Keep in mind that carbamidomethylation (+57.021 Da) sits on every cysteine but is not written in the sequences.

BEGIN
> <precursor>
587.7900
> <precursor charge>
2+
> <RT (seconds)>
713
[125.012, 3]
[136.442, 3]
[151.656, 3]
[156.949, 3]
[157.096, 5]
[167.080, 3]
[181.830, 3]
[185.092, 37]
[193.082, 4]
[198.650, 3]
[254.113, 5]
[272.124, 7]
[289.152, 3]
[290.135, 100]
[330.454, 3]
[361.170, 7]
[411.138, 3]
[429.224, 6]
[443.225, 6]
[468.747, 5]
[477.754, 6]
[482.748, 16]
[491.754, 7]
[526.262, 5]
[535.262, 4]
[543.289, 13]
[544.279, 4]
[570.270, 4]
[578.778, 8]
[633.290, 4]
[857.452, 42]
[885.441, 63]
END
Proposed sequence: REEKPSSAPSS (very high)
PTMs: none
Molecular formula: C47H79N15O20
Theoretical neutral mass: 1173.5626 Da
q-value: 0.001
Protein: Alpha-crystallin A chain (CRYAA, P02470)
Residues: 163-173
Peptide ends: one end was not made by the enzyme
Order taken from the database: R1-K4, P5-S7
Assignments: 290.135 = y_3 | 885.441 = b_8 | 857.452 = a_8 | 185.092 = int. PS | 482.748 = b_9-H2O++ | 543.289 = b_4 | 578.778 = precursor-H2O++ | 272.124 = y_3-H2O | 491.754 = b_9++ | 361.170 = y_4 | 443.225 = b_8++ | 157.096 = int. PS-CO | 526.262 = b_4-NH3 | 535.262 = b_10++ | 193.082 = y_2 | 167.080 = int. PS-H2O

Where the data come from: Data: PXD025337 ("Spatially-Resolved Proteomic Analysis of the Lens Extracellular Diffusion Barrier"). The sample material stems from Bos taurus. Laser capture microdissection of three cortical regions; soluble and insoluble fractions prepared; reduction, alkylation, Lys-C/trypsin digestion; LC-MS/MS on Q Exactive Plus. Experimental condition: material: lens cortex (laser capture microdissected). Peptides were generated by digestion with trypsin. Instrument: Q Exactive Plus; fragmentation: HCD.